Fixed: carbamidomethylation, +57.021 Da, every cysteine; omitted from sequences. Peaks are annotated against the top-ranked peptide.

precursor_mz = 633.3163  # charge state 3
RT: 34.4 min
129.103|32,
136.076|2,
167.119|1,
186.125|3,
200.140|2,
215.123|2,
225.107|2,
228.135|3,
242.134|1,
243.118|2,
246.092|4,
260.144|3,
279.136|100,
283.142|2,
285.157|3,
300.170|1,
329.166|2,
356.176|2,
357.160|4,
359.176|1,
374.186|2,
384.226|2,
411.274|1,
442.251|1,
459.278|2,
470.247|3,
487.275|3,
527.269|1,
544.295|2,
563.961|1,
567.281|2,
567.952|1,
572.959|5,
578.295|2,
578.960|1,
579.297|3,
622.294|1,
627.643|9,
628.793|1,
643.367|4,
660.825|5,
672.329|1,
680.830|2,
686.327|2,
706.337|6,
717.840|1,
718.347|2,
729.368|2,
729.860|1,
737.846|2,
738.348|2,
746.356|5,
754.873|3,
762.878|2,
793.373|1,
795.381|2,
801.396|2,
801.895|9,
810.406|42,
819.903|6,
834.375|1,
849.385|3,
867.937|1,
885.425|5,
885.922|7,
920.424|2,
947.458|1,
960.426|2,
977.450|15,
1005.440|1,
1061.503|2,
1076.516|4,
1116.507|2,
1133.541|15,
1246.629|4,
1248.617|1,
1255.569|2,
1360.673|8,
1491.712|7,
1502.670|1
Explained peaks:
136.076	Imm-Y
186.125	int GK
200.140	int NL-CO
228.135	int NL
242.134	b(2)-H2O
243.118	b(2)-NH3
246.092	int MN
260.144	b(2)
279.136	y(2)
285.157	int NLG
300.170	int NGK
356.176	b(3)-H2O
357.160	b(3)-NH3
359.176	int MNL
374.186	b(3)
384.226	int NLGV
459.278	a(4)
470.247	b(4)-NH3
487.275	b(4)
527.269	b(5)-NH3
544.295	b(5)
578.295	y(5)
627.643	prec-NH3+++
643.367	b(6)
660.825	b(12)++
706.337	y(13)++
717.840	b(13)++
718.347	b(13)++ iso1
737.846	b(14)-NH3++
738.348	b(14)-NH3++ iso1
746.356	b(14)++
762.878	y(14)++
801.396	b(15)-H2O++
801.895	b(15)-NH3++
810.406	b(15)++
819.903	y(15)++
885.425	y(16)++
885.922	y(16)++ iso1
1255.569	y(11)
1491.712	b(14)
Hits:
1. KMNLGVGAYRDDNGKPY (0.99)
Modifications: none | Molecular formula: C82H128N24O26S | Monoisotopic mass: 1896.9152 Da | Precursor error: +6.2 ppm | Bond coverage: 10 of 16 | Taxon: Homo sapiens | Measured neutral mass: 1896.927 Da | Residues the ladder does not order: G7-D12, P16-Y17

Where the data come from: organism=Homo sapiens. Fragmentation | HCD.